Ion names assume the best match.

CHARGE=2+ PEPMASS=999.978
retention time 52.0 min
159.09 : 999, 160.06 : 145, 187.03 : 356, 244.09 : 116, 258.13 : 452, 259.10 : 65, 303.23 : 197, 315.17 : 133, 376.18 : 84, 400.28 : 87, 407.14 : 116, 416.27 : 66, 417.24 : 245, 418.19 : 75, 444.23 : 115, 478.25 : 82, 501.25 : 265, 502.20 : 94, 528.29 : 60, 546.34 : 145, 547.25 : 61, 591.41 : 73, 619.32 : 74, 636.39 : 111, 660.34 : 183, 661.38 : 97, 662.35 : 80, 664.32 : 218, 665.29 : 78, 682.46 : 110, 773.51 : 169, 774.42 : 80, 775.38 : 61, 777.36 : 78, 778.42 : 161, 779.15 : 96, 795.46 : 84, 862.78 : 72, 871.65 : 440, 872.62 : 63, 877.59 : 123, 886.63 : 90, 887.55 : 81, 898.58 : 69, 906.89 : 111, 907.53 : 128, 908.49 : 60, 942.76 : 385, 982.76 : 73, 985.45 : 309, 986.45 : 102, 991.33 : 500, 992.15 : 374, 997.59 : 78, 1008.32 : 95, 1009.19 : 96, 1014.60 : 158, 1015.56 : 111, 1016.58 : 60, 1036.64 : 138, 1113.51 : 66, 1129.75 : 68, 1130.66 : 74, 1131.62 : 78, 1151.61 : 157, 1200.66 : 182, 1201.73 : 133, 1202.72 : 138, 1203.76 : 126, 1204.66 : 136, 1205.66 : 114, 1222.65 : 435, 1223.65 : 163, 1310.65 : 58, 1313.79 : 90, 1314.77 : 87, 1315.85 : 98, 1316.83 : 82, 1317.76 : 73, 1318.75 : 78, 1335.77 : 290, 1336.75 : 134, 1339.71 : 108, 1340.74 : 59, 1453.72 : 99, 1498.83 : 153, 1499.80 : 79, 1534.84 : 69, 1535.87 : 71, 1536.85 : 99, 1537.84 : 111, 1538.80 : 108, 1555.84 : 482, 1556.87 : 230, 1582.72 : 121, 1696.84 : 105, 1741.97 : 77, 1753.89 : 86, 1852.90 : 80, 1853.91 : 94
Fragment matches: 303.23 [y3], 417.24 [y4], 546.34 [y5], 660.34 [y6], 773.51 [y7], 886.63 [y8], 1014.60 [y9], 1151.61 [y10], 1222.65 [y11], 1335.77 [y12], 1498.83 [y13], 1555.84 [y14], 778.42 [y14(2+)], 1741.97 [y15], 871.65 [y15(2+)], 942.76 [y17(2+)], 187.03 [b2], 258.13 [b3], 444.23 [b4], 501.25 [b5], 664.32 [b6], 777.36 [b7], 985.45 [b9], 1113.51 [b10], 1339.71 [b12], 1453.72 [b13], 1582.72 [b14], 1696.84 [b15], 1753.89 [b16], 1852.90 [b17], 400.28 [y4-NH3], 528.29 [y5-H2O], 997.59 [y9-NH3], 1204.66 [y11-H2O], 1318.75 [y12-NH3], 1537.84 [y14-H2O], 416.27 [a4], 636.39 [a6], 991.33 [prec-H2O(2+)], 418.19 [y4 M+1], 502.20 [b5 M+1], 547.25 [y5 M+1], 661.38 [y6 M+1], 665.29 [b6 M+1], 774.42 [y7 M+1], 986.45 [b9 M+1], 1015.56 [y9 M+1], 1223.65 [y11 M+1], 1336.75 [y12 M+1], 1340.74 [b12 M+1], 1499.80 [y13 M+1], 1556.87 [y14 M+1], 1853.91 [b17 M+1]
Peptide candidates:
1. DAAWGYIADQILNENGVK + a sodium ion in place of a proton (+21.982 Da) (site open) (90%)
Taxon: Ruminiclostridium cellulolyticum
Observed mass: 1997.941 Da

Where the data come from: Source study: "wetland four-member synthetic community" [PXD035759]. A four-species synthetic wetland community (cellulolytic fermenter, sulfate reducer, hydrogenotrophic and acetoclastic methanogens) was grown on cellulose for 7 days, with or without daily sulfate addition, to study cross-feeding and the response to sulfate intrusion. Conditions of this sample: organism: Ruminiclostridium cellulolyticum + Desulfovibrio vulgaris + Methanospirillum hungatei + Methanosaeta concilii; strain: H10 + Hildenborough + JF-1 + GP6; material: cells (quad-culture cell pellet); medium: modified VM medium with 10 g/L cellulose. The protease used was trypsin. The instrument in this experiment was LTQ Orbitrap Elite; ions were fragmented by HCD. Fragment m/z values are accurate only to about 0.5.